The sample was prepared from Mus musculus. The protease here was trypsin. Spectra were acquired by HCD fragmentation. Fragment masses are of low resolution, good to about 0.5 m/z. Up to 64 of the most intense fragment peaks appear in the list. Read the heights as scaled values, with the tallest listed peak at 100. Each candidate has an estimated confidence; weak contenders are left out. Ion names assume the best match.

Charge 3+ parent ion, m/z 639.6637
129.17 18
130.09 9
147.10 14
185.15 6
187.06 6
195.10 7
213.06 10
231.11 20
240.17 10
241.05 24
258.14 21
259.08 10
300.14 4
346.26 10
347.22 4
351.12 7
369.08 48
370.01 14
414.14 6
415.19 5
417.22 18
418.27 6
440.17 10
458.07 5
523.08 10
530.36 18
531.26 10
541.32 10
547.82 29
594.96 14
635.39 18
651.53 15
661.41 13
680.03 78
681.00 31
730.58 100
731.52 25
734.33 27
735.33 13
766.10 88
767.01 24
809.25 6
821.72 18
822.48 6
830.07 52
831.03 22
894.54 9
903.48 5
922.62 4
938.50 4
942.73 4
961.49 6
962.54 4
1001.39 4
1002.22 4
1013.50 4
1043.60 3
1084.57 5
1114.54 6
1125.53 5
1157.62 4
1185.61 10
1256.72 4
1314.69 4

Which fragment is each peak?
129.17 y_1-H2O; 147.10 y_1; 231.11 a_2; 241.05 b_2-H2O; 258.14 y_2-NH3; 346.26 y_3; 369.08 b_3-H2O; 370.01 b_3-H2O isotope; 417.22 y_4; 418.27 y_4 isotope; 440.17 b_4-H2O; 458.07 b_4; 530.36 y_5; 541.32 b_5-H2O; 594.96 y_10++; 651.53 y_11++; 661.41 y_6; 680.03 y_12++; 730.58 y_13++; 766.10 y_14++; 821.72 b_15++ or y_15-NH3++; 830.07 y_15++; 894.54 y_16++; 903.48 y_8; 1125.53 b_10-H2O; 1256.72 b_11

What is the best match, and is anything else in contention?
EEQATGLEREIMIAAQK
Assignment confidence: 99%

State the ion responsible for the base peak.
The signal at m/z 730.58 is annotated y_13++: the last 13 residues (TGLEREIMIAAQK), charge 2+.

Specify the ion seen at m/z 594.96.
It is y_10++ at m/z 594.96: the last 10 residues (EREIMIAAQK), charge 2+.

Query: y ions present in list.
y1, y3, y4, y5, y6, y8, y10, y11, y12, y13, y14, y15 and y16.

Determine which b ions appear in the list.
b4 and b11.